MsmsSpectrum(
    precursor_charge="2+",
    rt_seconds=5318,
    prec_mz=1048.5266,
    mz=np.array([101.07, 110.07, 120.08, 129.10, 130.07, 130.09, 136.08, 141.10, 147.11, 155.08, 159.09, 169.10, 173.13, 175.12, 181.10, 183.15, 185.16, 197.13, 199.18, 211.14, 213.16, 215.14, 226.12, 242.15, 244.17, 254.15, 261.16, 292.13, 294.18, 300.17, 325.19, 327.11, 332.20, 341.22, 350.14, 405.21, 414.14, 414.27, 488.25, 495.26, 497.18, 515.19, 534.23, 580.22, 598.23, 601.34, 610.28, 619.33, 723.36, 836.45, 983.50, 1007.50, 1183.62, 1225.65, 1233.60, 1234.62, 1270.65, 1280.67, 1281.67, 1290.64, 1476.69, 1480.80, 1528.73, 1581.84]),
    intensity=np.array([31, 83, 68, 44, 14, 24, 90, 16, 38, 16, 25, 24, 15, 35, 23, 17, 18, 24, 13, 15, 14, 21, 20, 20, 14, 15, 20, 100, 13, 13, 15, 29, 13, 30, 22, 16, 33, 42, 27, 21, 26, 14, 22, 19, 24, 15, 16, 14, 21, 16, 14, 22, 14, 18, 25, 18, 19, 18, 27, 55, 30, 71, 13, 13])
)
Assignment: [+42.0106]-M[+15.9949]HSTTPISSLFSFTSPAVK (98%)
Chemical formula: C94H146N22O30S; Monoisotopic mass: 2095.0296 Da; Explained intensity: 37%; Bond coverage: 10 of 18; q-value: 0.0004; Taxon: Homo sapiens
Fragment assignments:
147.11	y(1)
414.27	y(4)
836.45	y(8)
983.50	y(9)
1183.62	y(11)
1270.65	y(12)
1480.80	y(14)
1581.84	y(15)
327.11	b(2)
414.14	b(3)
515.19	b(4)
129.10	y(1)-H2O
130.09	y(1)-NH3
350.14	b(3)-CH4SO
497.18	b(4)-H2O
598.23	b(5)-H2O
1476.69	b(13)-H2O
110.07	Imm-H
120.08	Imm-F
Likely interfering peptide: YQLTLWGPEGNILDYANK [z=2] - y(2) 261.16, b(2) 292.13, b(3) 405.21, y(4) 495.26, y(5) 610.28, y(6) 723.36, y(11) 1233.60

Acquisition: The sample originates from Homo sapiens. The sample: strain: VCaP; material: prostate cancer cell line. Cleavage enzyme: trypsin. Instrument used: Q Exactive Plus. Fragmentation used: HCD.